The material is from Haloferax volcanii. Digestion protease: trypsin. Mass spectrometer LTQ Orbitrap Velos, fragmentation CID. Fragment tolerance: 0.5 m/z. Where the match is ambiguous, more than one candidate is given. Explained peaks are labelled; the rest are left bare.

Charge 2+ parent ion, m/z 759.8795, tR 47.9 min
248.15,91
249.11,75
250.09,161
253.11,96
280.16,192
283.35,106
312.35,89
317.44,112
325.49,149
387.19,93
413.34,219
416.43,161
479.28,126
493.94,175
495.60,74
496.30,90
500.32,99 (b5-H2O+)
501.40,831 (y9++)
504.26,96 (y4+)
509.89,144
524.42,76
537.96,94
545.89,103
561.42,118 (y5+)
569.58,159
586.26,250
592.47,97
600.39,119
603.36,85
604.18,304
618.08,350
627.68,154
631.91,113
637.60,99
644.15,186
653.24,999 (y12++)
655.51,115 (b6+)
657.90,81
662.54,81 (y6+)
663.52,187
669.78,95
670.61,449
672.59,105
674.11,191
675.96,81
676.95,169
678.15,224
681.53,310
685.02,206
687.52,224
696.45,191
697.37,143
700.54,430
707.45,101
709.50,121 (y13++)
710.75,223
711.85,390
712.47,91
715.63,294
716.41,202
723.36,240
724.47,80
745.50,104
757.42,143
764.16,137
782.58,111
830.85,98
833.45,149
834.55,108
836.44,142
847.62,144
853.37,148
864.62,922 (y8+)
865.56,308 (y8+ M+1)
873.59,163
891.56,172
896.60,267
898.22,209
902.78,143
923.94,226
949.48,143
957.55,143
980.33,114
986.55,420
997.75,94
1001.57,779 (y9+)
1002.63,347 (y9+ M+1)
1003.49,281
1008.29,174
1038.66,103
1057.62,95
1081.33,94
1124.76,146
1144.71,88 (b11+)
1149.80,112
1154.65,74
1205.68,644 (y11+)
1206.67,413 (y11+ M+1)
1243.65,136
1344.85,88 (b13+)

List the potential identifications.
1) TIVGFHDSTGETVR, 99%